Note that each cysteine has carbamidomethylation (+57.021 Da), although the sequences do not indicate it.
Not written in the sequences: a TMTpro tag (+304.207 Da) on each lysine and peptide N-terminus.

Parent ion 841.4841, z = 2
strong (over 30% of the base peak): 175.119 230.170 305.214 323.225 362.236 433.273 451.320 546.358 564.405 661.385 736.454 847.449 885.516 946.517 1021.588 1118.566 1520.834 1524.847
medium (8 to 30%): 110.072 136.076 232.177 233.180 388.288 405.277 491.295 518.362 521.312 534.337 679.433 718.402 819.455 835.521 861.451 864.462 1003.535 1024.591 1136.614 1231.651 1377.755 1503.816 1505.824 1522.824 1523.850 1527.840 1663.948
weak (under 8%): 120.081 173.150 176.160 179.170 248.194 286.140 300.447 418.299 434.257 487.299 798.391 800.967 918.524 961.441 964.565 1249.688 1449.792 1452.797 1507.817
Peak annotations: 451.320 y1 +K | 564.405 y2 +L | 679.433 y3 +D | 736.454 y4 +G | 835.521 y5 +V | 964.565 y6 +E | 1021.588 y7 +G | 1136.614 y8 +N[Deamidated] | 1249.688 y9 +I | 362.236 b1 +G | 433.273 b2 +A | 546.358 b3 +I | 661.385 b4 +N[Deamidated] | 718.402 b5 +G | 847.449 b6 +E | 946.517 b7 +V | 1003.535 b8 +G | 1118.566 b9 +D | 1231.651 b10 +L | 405.277 a2 | 518.362 a3 | 819.455 a6 | 918.524 a7 | 286.140 internal IN[Deamidated]G | 305.214 cleaved tag
Likeliest peptide: GAIN[Deamidated]GEVGDLK (high)
Mods: deamidation on N4 | Calculated monoisotopic mass: 1680.9543 Da | Error: -0.4 ppm | Bonds covered: 10 of 10 | Protein: EMILIN-2 (EMILIN2, Q9BXX0) | Location: 477-487 | Organism: Homo sapiens | Measured neutral mass: 1680.954 Da

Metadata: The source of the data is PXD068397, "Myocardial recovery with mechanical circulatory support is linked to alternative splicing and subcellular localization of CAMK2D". Source organism: Homo sapiens. Proteolysis was carried out with trypsin. Recorded on Q Exactive HF-X. The software merged each recognised isotope cluster into one peak at charge 1.